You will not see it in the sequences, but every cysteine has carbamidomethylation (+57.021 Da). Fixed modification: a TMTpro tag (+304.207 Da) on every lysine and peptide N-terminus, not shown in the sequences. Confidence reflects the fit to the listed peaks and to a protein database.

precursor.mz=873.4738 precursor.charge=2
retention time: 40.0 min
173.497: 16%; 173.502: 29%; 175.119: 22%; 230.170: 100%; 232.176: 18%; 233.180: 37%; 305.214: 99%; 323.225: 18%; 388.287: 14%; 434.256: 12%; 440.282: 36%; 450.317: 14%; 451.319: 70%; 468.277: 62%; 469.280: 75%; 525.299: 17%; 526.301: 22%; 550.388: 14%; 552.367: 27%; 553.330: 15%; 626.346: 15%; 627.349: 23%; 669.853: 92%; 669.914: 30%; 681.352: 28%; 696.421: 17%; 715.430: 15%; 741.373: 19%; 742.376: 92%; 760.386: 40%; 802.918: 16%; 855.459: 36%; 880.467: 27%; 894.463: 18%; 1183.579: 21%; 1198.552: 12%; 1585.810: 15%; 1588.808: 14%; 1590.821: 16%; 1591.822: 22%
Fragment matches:
451.319 → y1
552.367 → y2
715.430 → y3
681.352 → b3
894.463 → b5
305.214 → whole tag
First choice: NFDVNHYTK
Reliability: 0.90
Modifications: only the fixed ones
Formula: C67[13C]14H122N16[15N]4O22
Calculated monoisotopic mass: 1744.9394 Da
Explained intensity: 20%
Bond coverage: 5 of 8
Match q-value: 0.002
Taxon: Rattus norvegicus
Measured neutral mass: 1744.933 Da
Stretches of unproven order: N1-D3, V4-N5

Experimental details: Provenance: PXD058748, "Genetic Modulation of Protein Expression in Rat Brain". The material is from Rattus norvegicus. The sample: material: whole brain. The enzyme used for digestion was trypsin. Run on Orbitrap Fusion, fragmented with HCD.